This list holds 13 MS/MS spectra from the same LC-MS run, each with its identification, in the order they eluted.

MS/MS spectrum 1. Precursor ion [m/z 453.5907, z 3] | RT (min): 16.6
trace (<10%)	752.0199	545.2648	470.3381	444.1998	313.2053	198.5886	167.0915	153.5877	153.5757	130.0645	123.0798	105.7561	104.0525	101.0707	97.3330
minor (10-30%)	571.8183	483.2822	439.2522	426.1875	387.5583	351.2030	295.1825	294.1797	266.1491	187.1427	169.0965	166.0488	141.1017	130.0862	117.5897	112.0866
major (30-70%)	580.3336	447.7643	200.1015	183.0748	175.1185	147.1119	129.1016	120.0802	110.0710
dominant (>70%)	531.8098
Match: AQPPAPAVQPARR
Reliability: 0.90
Ion assignments: 101.07 is imm(Q) | 112.09 is imm(R-NH3) | 141.10 is int PA-CO | 169.10 is int PA | 175.12 is y1 | 183.07 is b2-NH3 | 200.10 is b2 | 266.15 is int PPA | 313.21 is y2-H2O | 439.25 is y8-NH3 2+ | 447.76 is y8 2+ | 483.28 is y9 2+ | 531.81 is y10 2+ | 545.26 is b6-NH3 | 571.82 is y11-NH3 2+ | 580.33 is y11 2+

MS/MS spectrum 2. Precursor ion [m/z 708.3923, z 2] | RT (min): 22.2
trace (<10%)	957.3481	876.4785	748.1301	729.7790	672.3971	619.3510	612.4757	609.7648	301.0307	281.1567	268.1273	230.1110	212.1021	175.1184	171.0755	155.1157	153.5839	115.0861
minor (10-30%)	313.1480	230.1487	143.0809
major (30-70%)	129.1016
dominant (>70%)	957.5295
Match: AASTKPSTPLSVTR
Reliability: 0.90
Ion assignments: 115.09 is a2 | 143.08 is b2 | 175.12 is y1 | 212.10 is b3-H2O | 230.11 is b3 | 230.15 is int TK | 313.15 is b4-H2O | 672.40 is y6 | 957.53 is y9

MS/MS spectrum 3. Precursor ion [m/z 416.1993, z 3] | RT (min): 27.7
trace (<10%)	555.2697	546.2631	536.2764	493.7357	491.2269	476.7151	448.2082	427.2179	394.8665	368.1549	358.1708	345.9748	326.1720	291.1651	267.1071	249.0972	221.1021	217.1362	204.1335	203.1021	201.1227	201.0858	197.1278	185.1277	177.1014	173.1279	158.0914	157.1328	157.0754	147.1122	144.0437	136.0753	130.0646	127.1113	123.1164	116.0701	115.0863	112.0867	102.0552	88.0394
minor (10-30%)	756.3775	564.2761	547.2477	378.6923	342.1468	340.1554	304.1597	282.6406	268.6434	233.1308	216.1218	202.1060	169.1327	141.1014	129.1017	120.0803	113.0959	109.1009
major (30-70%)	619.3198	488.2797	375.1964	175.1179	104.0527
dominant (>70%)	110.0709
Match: M(ox)LTEHMIAER
Reliability: 0.99
Ion assignments: 102.06 is imm(E) | 104.05 is imm(M) | 110.07 is imm(H) | 112.09 is imm(R-NH3) | 157.13 is int IA-CO | 158.09 is y1-NH3 | 175.12 is y1 | 185.13 is int IA | 197.13 is b2-CH4SO | 201.09 is int AE | 233.13 is a2 | 249.10 is int EH-H2O | 267.11 is int EH | 304.16 is y2 | 358.17 is y3-NH3 | 368.15 is int TEH | 375.20 is y3 | 378.69 is y6 2+ | 394.87 is precursor-CH4SO 3+ | 427.22 is b4-CH4SO | 488.28 is y4 | 493.74 is y8 2+ | 564.28 is b5-CH4SO | 619.32 is y5 | 756.38 is y6

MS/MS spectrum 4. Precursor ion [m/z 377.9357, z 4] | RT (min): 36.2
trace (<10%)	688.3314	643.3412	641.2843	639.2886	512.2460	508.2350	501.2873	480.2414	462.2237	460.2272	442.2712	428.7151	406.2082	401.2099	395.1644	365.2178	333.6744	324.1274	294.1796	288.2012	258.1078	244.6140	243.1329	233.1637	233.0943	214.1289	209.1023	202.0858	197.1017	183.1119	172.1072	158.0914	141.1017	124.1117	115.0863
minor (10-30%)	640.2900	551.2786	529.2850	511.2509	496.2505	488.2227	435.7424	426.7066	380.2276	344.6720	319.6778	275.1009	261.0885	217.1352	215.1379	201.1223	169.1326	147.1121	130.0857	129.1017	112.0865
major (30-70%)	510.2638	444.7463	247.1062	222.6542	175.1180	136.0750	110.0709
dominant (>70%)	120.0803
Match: EYGRFPAHADAFK
Reliability: 0.99
Ion assignments: 110.07 is imm(H) | 112.09 is imm(R-NH3) | 120.08 is imm(F) | 129.10 is y1-H2O | 130.09 is y1-NH3 | 136.08 is imm(Y) | 147.11 is y1 | 183.11 is y3 2+ | 244.61 is b4-H2O 2+ | 258.11 is int ADA | 275.10 is b2-H2O | 294.18 is y2 | 324.13 is int HAD | 344.67 is y6 2+ | 365.22 is y3 | 395.16 is int AHAD | 406.21 is y11 3+ | 428.72 is y8 2+ | 480.24 is y4 | 488.22 is b4-H2O | 551.28 is y5 | 688.33 is y6

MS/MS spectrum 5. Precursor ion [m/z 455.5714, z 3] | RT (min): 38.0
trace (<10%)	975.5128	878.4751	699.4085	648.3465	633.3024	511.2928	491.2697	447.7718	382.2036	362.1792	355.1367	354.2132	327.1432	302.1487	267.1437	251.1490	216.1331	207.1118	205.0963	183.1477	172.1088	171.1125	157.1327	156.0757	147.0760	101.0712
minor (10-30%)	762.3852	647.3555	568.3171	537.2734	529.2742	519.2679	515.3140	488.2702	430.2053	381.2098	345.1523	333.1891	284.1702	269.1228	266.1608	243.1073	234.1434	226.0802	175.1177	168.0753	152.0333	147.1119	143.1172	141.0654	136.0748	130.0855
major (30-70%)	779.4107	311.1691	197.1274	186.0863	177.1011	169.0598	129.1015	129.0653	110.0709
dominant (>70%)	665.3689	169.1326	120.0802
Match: GQGFPVNPGNLHK
Reliability: 0.99
Ion assignments: 101.07 is imm(Q) | 110.07 is imm(H) | 120.08 is imm(F) | 129.10 is y1-H2O | 130.09 is y1-NH3 | 147.11 is y1 | 168.08 is b2-H2O | 169.06 is b2-NH3 | 169.13 is int PV-CO | 177.10 is int GF-CO | 186.09 is b2 | 197.13 is int PV | 205.10 is int GF | 226.08 is b3-NH3 | 243.11 is b3 | 251.15 is int LH | 266.16 is y2-H2O | 267.14 is y2-NH3 | 269.12 is int NPG | 284.17 is y2 | 302.15 is int GFP | 311.17 is int PVN | 333.19 is y6 2+ | 382.20 is int PGNL | 430.21 is int QGFP | 488.27 is y9 2+ | 511.29 is y4 | 519.27 is int PGNLH | 568.32 is y5 | 648.35 is y6-NH3 | 665.37 is y6 | 762.39 is y7-NH3 | 779.41 is y7 | 878.48 is y8

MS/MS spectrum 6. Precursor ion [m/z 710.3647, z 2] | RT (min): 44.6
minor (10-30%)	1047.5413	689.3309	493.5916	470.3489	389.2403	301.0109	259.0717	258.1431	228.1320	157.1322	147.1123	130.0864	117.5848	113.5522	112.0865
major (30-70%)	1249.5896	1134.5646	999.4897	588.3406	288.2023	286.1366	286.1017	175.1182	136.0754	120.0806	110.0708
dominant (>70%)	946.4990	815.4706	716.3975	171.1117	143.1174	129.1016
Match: AVDSTMVQSNIVR
Reliability: 0.99
Ion assignments: 112.09 is imm(R-NH3) | 143.12 is a2 | 171.11 is b2 | 175.12 is y1 | 228.13 is int VQ | 258.14 is a3 | 286.14 is b3 | 588.34 is y5 | 716.40 is y6 | 815.47 is y7 | 946.50 is y8 | 1047.54 is y9 | 1134.56 is y10 | 1249.59 is y11

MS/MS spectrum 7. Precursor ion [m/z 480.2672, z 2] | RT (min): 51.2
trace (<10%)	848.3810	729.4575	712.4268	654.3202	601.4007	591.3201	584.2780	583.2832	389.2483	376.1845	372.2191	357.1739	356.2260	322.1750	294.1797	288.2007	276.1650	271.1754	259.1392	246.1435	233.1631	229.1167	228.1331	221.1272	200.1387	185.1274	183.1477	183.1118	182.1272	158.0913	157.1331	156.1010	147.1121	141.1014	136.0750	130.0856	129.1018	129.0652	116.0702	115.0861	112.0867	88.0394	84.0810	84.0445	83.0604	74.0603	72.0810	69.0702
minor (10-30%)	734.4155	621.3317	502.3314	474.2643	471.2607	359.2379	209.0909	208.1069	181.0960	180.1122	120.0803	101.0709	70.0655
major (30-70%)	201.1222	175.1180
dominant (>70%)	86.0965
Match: QPLFDAIR
Reliability: 0.99
Ion assignments: 70.07 is imm(P) | 84.04 is imm(Q-NH3) | 86.10 is imm(L/I) | 88.04 is imm(D) | 101.07 is a1 | 112.09 is imm(R-NH3) | 120.08 is imm(F) | 157.13 is int AI-CO | 158.09 is y1-NH3 | 175.12 is y1 | 185.13 is int AI | 208.11 is b2-H2O | 209.09 is b2-NH3 | 271.18 is y2-NH3 | 288.20 is y2 | 322.18 is b3-NH3 | 359.24 is y3 | 376.18 is int LFD | 471.26 is precursor-H2O 2+ | 474.26 is y4 | 583.28 is b5-H2O | 621.33 is y5 | 654.32 is b6-H2O | 734.42 is y6
Further peaks fit a co-eluting peptide: DIQVILTR, 2+, precursor 479.29. Ions: 229.12 is b2 | 276.17 is y2 | 357.17 is b3 | 389.25 is y3 | 502.33 is y4 | 601.40 is y5 | 729.46 is y6

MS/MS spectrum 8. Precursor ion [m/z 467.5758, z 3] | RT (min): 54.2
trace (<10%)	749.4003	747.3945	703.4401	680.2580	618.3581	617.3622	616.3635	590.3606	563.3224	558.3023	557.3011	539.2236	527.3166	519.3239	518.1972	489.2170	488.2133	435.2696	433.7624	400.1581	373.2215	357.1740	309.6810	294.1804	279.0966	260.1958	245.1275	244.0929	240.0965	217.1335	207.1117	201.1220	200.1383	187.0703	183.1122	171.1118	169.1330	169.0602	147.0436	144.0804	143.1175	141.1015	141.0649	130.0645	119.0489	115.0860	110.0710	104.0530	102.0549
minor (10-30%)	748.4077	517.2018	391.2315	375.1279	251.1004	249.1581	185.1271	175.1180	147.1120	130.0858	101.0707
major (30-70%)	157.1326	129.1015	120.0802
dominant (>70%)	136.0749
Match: QGAYDYLAKPFK
Reliability: 0.99
Ion assignments: 101.07 is a1 | 120.08 is imm(F) | 129.10 is y1-H2O | 130.09 is y1-NH3 | 136.07 is imm(Y) | 147.11 is y1 | 157.13 is int LA-CO | 169.06 is b2-NH3 | 185.13 is int LA | 200.14 is int AK | 217.13 is int PF-CO | 240.10 is b3-NH3 | 245.13 is int PF | 251.10 is int YD-CO | 279.10 is int YD | 294.18 is y2 | 373.22 is y3-H2O | 391.23 is y3 | 433.76 is y7 2+ | 517.20 is b5-H2O | 519.32 is y4 | 590.36 is y5 | 680.26 is b6-H2O | 703.44 is y6

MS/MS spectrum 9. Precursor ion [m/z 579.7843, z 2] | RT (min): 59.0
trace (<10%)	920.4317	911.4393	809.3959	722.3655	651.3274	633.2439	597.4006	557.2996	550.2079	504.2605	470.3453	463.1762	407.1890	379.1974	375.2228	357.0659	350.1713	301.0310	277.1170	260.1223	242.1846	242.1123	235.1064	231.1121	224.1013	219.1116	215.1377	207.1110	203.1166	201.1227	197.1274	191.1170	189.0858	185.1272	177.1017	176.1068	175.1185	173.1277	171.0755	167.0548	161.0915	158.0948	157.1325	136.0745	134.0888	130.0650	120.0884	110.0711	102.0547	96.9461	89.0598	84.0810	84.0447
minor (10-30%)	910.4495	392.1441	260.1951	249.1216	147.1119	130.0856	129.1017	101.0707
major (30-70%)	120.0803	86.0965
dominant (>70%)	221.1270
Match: TFTSAFEDIK
Reliability: 0.99
Ion assignments: 84.04 is imm(E-H2O) | 84.08 is imm(K-NH3) | 86.10 is imm(L/I) | 102.05 is imm(E) | 120.08 is imm(F) | 129.10 is y1-H2O | 130.09 is y1-NH3 | 147.11 is y1 | 161.09 is int TS-CO | 171.08 is int TS-H2O | 189.09 is int TS | 191.12 is int AF-CO | 219.11 is int AF | 221.13 is a2 | 231.11 is b2-H2O | 242.11 is int TSA-H2O | 242.18 is y2-H2O | 249.12 is b2 | 260.12 is int TSA | 260.20 is y2 | 277.12 is int FE | 350.17 is b3 | 375.22 is y3 | 392.14 is int FED | 407.19 is int FTSA | 463.18 is int AFED | 504.26 is y4 | 651.33 is y5 | 722.37 is y6 | 809.40 is y7 | 910.45 is y8

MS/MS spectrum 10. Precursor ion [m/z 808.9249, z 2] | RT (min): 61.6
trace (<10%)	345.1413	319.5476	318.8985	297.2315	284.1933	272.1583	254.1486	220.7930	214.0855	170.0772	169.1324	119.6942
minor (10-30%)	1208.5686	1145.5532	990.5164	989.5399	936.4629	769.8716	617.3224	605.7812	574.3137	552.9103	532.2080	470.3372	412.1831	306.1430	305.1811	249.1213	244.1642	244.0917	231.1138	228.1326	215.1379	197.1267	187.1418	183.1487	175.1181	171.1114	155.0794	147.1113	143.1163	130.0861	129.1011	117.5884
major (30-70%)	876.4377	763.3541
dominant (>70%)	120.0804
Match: LGLTDQLINTNETGK
Reliability: 0.99
Ion assignments: 129.10 is y1-H2O | 130.09 is y1-NH3 | 143.12 is a2 | 147.11 is y1 | 171.11 is b2 | 254.15 is int GLT-H2O | 272.16 is int GLT | 284.19 is b3 | 305.18 is y3 | 345.14 is int TDQ | 763.35 is y7 | 876.44 is y8 | 989.54 is y9

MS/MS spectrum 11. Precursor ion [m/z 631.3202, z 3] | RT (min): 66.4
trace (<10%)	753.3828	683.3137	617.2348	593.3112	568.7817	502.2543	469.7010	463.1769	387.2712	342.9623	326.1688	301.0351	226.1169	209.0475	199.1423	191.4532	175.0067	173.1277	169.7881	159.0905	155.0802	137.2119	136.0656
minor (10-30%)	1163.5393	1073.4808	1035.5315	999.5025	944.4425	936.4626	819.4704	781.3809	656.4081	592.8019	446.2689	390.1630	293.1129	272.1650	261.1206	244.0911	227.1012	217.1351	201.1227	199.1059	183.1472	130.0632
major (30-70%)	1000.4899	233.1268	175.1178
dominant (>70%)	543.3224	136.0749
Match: VAHDTTGVYEYLPASIR
Reliability: 0.90
Ion assignments: 136.07 is imm(Y) | 173.13 is int SI-CO | 175.12 is y1 | 201.12 is int SI | 272.17 is y5 2+ | 293.11 is int YE | 446.27 is y4 | 543.32 is y5 | 656.41 is y6 | 753.38 is a8 | 781.38 is b8 | 819.47 is y7 | 944.44 is b9 | 1073.48 is b10

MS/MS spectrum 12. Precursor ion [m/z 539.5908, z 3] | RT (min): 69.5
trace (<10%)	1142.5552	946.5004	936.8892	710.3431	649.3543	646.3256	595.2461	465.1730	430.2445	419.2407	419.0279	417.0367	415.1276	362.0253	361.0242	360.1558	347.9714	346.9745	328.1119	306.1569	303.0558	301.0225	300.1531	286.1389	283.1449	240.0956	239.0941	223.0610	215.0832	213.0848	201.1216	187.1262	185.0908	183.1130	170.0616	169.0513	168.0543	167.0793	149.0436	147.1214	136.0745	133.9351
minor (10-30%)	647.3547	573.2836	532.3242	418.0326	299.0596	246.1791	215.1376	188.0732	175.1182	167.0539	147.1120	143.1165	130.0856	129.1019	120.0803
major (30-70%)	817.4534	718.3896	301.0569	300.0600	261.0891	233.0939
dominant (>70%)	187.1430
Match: TLEMGDLFHPDDVK
Reliability: 0.90
Ion assignments: 120.08 is imm(F) | 129.10 is y1-H2O | 130.09 is y1-NH3 | 147.11 is y1 | 187.14 is a2 | 215.14 is b2 | 246.18 is y2 | 286.14 is int GDL | 328.11 is int PDD | 465.17 is int HPDD | 573.28 is y5 | 710.34 is y6

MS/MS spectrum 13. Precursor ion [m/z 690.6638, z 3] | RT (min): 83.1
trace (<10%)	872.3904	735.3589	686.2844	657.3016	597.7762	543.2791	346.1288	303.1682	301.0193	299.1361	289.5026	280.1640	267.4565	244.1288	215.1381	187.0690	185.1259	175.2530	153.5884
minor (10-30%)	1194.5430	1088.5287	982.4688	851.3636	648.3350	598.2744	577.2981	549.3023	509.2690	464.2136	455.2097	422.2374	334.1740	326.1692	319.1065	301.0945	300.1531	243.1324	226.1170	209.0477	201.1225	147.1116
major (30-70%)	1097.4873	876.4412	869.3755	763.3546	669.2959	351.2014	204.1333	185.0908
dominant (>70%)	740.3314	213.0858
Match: DKGYIADIPDLEAC(cam)SAFGK
Reliability: 0.99
Ion assignments: 147.11 is y1 | 185.09 is int PD-CO | 185.13 is int IA | 187.07 is int AD | 204.13 is y2 | 213.09 is int PD | 215.14 is int LE-CO | 226.12 is b2-H2O | 243.13 is int LE | 244.13 is b2 | 300.15 is int IAD | 301.09 is int AC(cam)S-H2O | 319.11 is int AC(cam)S | 326.17 is int DIP | 334.17 is y3-NH3 | 351.20 is y3 | 422.24 is y4 | 455.21 is int PDLE | 464.21 is b4 | 509.27 is y5 | 549.30 is a5 | 577.30 is b5 | 597.78 is y11 2+ | 648.34 is b6 | 669.30 is y6 | 735.36 is a7 | 740.33 is y7 | 763.35 is b7 | 851.36 is y8-H2O | 869.38 is y8 | 876.44 is b8 | 982.47 is y9 | 1088.53 is b10 | 1097.49 is y10 | 1194.54 is y11

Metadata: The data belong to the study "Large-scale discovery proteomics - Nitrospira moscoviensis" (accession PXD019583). The biological source of the sample is Nitrospira moscoviensis. Recorded for this sample: run type: fraction series; strain: M-1; genome: NZ_CP011801.1; material: cells; medium: NOB mineral salts medium with nitrite; setting: membrane bioreactor, steady state; extract: soluble protein fraction, high pH reversed-phase fractionated; fraction: high pH fraction 4. The proteins had been digested by trypsin. Which instrument? Q Exactive.